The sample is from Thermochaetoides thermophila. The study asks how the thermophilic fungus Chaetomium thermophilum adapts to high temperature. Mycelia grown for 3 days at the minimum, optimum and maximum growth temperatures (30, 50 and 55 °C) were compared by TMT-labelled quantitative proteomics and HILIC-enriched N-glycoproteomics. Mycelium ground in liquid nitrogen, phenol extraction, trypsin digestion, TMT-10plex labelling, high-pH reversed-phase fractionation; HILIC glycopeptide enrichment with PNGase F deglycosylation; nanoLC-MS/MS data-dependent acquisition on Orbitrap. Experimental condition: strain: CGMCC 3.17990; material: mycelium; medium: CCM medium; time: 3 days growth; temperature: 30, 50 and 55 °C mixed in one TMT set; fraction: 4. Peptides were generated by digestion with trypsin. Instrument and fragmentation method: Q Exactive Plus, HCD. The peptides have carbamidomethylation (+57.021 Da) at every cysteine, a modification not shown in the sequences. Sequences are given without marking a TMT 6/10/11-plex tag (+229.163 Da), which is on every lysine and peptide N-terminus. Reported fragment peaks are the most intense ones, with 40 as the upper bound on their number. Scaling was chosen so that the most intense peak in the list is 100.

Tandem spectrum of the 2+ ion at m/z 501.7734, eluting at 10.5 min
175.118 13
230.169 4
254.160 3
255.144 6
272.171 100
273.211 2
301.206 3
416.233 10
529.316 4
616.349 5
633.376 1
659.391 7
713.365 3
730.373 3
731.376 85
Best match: ADLSDPR
Match confidence: confident, 99%
Chemical formula: C39[13C]4H72N11[15N]O15 | Calculated monoisotopic mass: 1001.5345 Da | Mass error: -2.2 ppm | Cleavages seen: 6 of 6 | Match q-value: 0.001 | Species: Chaetomium thermophilum
Explained peaks:
175.118 13 y1
230.169 4 whole tag
254.160 3 y2-H2O
255.144 6 y2-NH3
272.171 100 y2
273.211 2 a1
301.206 3 b1
416.233 10 b2
529.316 4 b3
616.349 5 b4
633.376 1 ?
659.391 7 ?
713.365 3 b5-H2O
730.373 3 ?
731.376 85 b5